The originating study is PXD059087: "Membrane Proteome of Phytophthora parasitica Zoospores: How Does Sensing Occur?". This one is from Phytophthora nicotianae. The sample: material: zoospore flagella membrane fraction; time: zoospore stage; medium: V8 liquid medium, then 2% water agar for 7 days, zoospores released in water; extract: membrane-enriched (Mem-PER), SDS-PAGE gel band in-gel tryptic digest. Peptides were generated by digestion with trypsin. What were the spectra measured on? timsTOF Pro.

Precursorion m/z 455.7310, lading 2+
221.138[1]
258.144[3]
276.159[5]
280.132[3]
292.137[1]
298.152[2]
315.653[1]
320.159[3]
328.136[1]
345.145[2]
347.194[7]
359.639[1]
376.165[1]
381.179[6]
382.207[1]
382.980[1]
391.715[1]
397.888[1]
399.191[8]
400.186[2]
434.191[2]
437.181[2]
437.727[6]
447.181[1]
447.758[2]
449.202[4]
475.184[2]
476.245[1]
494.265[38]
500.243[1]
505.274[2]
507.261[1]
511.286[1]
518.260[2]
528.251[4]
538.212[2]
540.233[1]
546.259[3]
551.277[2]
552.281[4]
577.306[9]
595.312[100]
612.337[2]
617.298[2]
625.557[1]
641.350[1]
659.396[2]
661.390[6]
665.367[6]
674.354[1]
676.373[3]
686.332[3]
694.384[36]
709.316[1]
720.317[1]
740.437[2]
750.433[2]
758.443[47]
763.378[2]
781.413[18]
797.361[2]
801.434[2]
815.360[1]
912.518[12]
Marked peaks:
276.159  y2 +EK
347.194  y3 +A
494.265  y4 +F
595.312  y5 +T
694.384  y6 +V
781.413  y7 +S
258.144  y2-H2O
476.245  y4-H2O
577.306  y5-H2O
676.373  y6-H2O
382.207  y7-H2O++
399.191  b4-H2O
546.259  b5-H2O
617.298  b6-H2O
449.202  int(TFAE)
Call: ESVTFAEK (0.99)
Formula: C40H63N9O15; Calculated mass: 909.4444 Da; Precursor error: +3.4 ppm; Observed mass: 909.447 Da; Residues whose order the peaks leave open: E7-K8